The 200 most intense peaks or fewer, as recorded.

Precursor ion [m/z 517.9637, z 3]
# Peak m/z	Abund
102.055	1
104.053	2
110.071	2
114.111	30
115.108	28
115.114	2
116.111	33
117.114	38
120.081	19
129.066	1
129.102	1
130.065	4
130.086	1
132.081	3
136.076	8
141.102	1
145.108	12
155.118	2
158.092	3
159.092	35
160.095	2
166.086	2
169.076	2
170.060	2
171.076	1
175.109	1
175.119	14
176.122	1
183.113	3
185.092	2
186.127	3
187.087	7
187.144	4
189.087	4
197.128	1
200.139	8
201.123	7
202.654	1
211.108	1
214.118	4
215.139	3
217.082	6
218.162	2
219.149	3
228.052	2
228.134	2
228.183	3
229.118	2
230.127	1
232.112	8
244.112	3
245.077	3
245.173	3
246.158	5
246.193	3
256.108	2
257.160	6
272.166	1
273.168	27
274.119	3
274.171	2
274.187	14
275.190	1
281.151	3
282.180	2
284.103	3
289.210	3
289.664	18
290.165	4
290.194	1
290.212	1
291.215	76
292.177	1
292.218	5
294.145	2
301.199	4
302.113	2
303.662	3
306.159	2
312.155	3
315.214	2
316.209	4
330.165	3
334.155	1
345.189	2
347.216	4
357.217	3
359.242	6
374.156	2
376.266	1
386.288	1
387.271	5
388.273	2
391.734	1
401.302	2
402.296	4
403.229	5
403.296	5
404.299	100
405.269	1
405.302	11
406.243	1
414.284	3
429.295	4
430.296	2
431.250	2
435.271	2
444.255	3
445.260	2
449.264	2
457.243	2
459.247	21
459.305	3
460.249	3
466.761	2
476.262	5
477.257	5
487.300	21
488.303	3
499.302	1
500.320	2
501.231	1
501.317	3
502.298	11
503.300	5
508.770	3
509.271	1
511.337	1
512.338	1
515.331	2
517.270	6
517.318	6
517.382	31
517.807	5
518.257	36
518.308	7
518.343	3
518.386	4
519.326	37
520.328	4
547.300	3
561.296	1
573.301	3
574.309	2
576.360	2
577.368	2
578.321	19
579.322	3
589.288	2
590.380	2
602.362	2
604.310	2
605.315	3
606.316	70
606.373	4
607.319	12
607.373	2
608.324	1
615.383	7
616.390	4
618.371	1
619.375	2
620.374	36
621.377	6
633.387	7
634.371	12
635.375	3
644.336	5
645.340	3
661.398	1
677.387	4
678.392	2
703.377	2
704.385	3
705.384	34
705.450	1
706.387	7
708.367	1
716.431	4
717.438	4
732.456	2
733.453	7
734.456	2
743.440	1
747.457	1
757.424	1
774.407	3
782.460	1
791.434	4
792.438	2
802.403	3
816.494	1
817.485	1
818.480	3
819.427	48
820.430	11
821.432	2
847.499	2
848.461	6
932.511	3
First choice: [+144.1021]-QWFVNITDIK[+144.1021], probability 0.99
PTMs: an iTRAQ 4-plex tag on the N-terminus and an iTRAQ 4-plex tag on K10
Elemental formula: C68[13C]6H114N16[15N]2O18
Precursor error: -0.5 ppm
Bonds covered: 8 of 9
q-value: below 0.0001
Protein's organism: Mus musculus
Neutral mass: 1550.869 Da
Order not fixed by the main ion series: T7-D8
Peak annotations:
m/z 114.111: reporter
m/z 115.108: reporter
m/z 115.114: reporter
m/z 116.111: reporter
m/z 117.114: reporter
m/z 120.081: imm. F
m/z 145.108: intact tag
m/z 159.092: imm. W
m/z 160.095: imm. W isotope
m/z 187.144: internal IT-CO
m/z 189.087: internal TD-CO
m/z 197.128: internal IT-H2O
m/z 200.139: internal NI-CO
m/z 201.123: internal DI-CO
m/z 202.654: y2++
m/z 214.118: internal VN
m/z 215.139: internal IT
m/z 217.082: internal TD
m/z 228.134: internal NI
m/z 229.118: internal DI
m/z 245.173: a1
m/z 273.168: b1
m/z 274.171: b1 isotope
m/z 274.187: y1-NH3
m/z 275.190: y1-NH3 isotope
m/z 291.215: y1
m/z 292.218: y1 isotope
m/z 306.159: internal WF-CO
m/z 312.155: internal ITD-H2O
m/z 330.165: internal ITD
m/z 334.155: internal WF
m/z 386.288: y2-H2O
m/z 387.271: y2-NH3
m/z 388.273: y2-NH3 isotope
m/z 404.299: y2
m/z 405.302: y2 isotope
m/z 431.250: a2
m/z 459.247: b2
m/z 460.249: b2 isotope
m/z 501.317: y3-H2O
m/z 502.298: y3-NH3
m/z 503.300: y3-NH3 isotope
m/z 578.321: a3
m/z 579.322: a3 isotope
m/z 589.288: b3-NH3
m/z 602.362: y4-H2O
m/z 606.316: b3
m/z 607.319: b3 isotope
m/z 608.324: b3 2nd isotope
m/z 620.374: y4
m/z 621.377: y4 isotope
m/z 677.387: a4
m/z 678.392: a4 isotope
m/z 705.384: b4
m/z 706.387: b4 isotope
m/z 716.431: y5-NH3
m/z 717.438: y5-NH3 isotope
m/z 733.453: y5
m/z 734.456: y5 isotope
m/z 791.434: a5
m/z 792.438: a5 isotope
m/z 802.403: b5-NH3
m/z 819.427: b5
m/z 820.430: b5 isotope
m/z 821.432: b5 2nd isotope
m/z 847.499: y6
m/z 932.511: b6

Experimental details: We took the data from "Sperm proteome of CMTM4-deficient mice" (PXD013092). organism=Mus musculus. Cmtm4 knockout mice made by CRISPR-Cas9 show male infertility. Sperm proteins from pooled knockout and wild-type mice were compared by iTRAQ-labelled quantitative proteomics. Conditions of this sample: material: sperm; itraq mix: Cmtm4 knockout and wild type. Cleaved with trypsin. The experiment used Q Exactive as its mass spectrometer.